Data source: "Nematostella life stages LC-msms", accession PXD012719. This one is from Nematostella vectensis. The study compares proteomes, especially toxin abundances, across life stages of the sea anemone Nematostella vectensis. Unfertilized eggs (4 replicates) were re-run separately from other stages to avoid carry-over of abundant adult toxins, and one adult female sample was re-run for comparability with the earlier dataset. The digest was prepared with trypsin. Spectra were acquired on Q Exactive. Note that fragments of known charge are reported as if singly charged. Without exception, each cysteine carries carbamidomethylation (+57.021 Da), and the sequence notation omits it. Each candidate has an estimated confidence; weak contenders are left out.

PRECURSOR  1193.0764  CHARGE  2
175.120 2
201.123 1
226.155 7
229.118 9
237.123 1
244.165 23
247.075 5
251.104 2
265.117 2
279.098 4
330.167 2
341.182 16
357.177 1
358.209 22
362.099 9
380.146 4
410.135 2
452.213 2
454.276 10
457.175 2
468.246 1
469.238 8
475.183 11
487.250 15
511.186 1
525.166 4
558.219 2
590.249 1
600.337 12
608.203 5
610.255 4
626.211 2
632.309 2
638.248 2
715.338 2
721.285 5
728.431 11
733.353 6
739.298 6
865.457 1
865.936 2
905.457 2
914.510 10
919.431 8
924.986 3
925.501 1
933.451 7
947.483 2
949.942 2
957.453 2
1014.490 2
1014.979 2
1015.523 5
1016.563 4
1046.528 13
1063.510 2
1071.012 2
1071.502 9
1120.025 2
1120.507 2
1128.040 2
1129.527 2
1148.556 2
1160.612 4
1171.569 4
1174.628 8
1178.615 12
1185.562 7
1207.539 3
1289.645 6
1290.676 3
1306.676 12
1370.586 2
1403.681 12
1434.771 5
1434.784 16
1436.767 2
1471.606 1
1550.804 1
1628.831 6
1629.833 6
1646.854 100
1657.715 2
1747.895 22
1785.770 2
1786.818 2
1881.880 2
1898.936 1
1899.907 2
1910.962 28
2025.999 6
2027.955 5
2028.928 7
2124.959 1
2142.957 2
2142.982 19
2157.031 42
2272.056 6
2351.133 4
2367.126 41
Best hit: IDMDYTPDKQYTWKIENPK
Estimated confidence: 99%
Formula: C108H161N25O34S
Bond coverage: 17 of 18
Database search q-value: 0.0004
From protein: Vitellogenin (NEMVEDRAFT_v1g205229, A7S177)
Observed mass: 2384.138 Da
Order not shown by the fragments: P7-D8
Matched peaks:
201.123 → a2
226.155 → y2-H2O
229.118 → b2
237.123 → int. YT-CO
244.165 → y2
247.075 → int. DM
251.104 → int. DY-CO
265.117 → int. YT
279.098 → int. DY
341.182 → y3-NH3
357.177 → int. IEN
358.209 → y3
362.099 → int. DMD
380.146 → int. DYT
410.135 → int. MDY
457.175 → b4-H2O
469.238 → y4-H2O
475.183 → b4
487.250 → y4
511.186 → int. MDYT
525.166 → int. DMDY
600.337 → y5
610.255 → a5
638.248 → b5
721.285 → b6-H2O
728.431 → y6
733.353 → int. PDKQYT
739.298 → b6
865.457 → y14-H2O²⁺
865.936 → y14-NH3²⁺
914.510 → y7
947.483 → y15-NH3²⁺
949.942 → b15²⁺
1071.502 → b17²⁺
1120.025 → b18²⁺
1160.612 → y9-H2O
1178.615 → y9
1207.539 → b10
1289.645 → y10-NH3
1306.676 → y10
1370.586 → b11
1434.771 → y11
1628.831 → y13-H2O
1629.833 → y13-NH3
1646.854 → y13
1657.715 → b13
1747.895 → y14
1881.880 → b15-NH3
1910.962 → y15
2025.999 → y16
2027.955 → b16
2124.959 → b17-NH3
2157.031 → y17
2272.056 → y18